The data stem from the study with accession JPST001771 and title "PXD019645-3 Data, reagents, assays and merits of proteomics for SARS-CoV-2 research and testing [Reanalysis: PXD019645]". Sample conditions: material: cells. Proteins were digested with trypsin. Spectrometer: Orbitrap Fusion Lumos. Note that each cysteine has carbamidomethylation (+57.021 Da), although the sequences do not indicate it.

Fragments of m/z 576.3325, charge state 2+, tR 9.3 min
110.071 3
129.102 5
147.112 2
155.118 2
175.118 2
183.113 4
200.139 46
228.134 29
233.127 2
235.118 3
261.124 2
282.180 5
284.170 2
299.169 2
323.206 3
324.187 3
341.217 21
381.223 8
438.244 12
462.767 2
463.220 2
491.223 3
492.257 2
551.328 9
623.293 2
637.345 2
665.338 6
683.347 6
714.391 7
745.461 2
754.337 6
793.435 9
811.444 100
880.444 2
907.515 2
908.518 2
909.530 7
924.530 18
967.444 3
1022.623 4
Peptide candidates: {"NLLPYLGPHK": "99%"}
Modified residues: none; Elemental formula: C55H86N14O13; Explained intensity: 80%; Backbone bonds with an ion: 8 of 9; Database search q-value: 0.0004; Observed mass: 1150.650 Da; Order not fixed by the main ion series: N1-L2
Explained peaks:
147.112: y1
284.170: y2
381.223: y3
438.244: y4
551.328: y5
714.391: y6
811.444: y7
924.530: y8
462.767: y8 2+
228.134: b2
341.217: b3
129.102: y1-H2O
323.206: b3-H2O
324.187: b3-NH3
200.139: a2
233.127: PY-CO internal
235.118: PH internal
261.124: PY internal
665.338: PYLGPH internal
110.071: imm. H